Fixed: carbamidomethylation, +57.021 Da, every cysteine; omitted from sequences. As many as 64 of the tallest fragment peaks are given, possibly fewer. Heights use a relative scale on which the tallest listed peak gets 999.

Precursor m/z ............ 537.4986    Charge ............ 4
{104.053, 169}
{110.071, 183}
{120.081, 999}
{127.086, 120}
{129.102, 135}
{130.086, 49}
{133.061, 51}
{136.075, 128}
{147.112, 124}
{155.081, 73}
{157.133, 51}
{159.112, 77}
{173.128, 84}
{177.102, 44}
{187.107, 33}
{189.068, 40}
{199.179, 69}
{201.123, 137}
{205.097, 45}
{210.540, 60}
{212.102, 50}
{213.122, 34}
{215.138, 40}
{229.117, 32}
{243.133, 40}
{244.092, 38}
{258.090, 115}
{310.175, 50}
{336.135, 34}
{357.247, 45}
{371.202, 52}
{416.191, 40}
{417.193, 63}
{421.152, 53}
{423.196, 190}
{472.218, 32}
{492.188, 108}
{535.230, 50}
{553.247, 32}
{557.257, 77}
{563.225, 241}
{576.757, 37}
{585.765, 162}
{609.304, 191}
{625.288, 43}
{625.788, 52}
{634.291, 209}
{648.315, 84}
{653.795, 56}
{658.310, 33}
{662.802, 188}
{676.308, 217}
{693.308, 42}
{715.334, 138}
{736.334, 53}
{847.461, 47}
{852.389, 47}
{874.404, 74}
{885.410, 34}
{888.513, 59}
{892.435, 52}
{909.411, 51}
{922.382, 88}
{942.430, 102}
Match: PCYAALFGPGGFGHGGTESHK (99%)
Modifications: only the fixed ones | Calculated mass: 2145.9691 Da | Matched intensity: 70%
Marked peaks:
mz,ion
147.11,y1
371.20,y3
658.31,y6
715.33,y7
852.39,y8
909.41,y9
557.26,y11^2
585.77,y12^2
634.29,y13^2
423.20,y13^3
662.80,y14^2
736.33,y15^2
258.09,b2
421.15,b3
492.19,b4
563.23,b5
676.31,b6
129.10,y1-H2O
130.09,y1-NH3
177.10,y3-H2O^2
576.76,y12-H2O^2
625.29,y13-H2O^2
653.80,y14-H2O^2
535.23,a5
648.32,a6
127.09,int(GP-CO)
155.08,int(GP)
205.10,int(FG)
212.10,int(GPG)
416.19,int(PGGFG)
553.25,int(PGGFGH)
110.07,imm(H)
120.08,imm(F)
136.08,imm(Y)
625.79,y13-H2O^2 iso1

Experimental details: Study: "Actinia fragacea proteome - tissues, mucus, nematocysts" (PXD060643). The sample is from Actinia fragacea. Recorded for this sample: extract: SDT buffer protein extract, trypsin digest. Digestion protease: trypsin. Instrument: Q Exactive HF (fragmentation by HCD).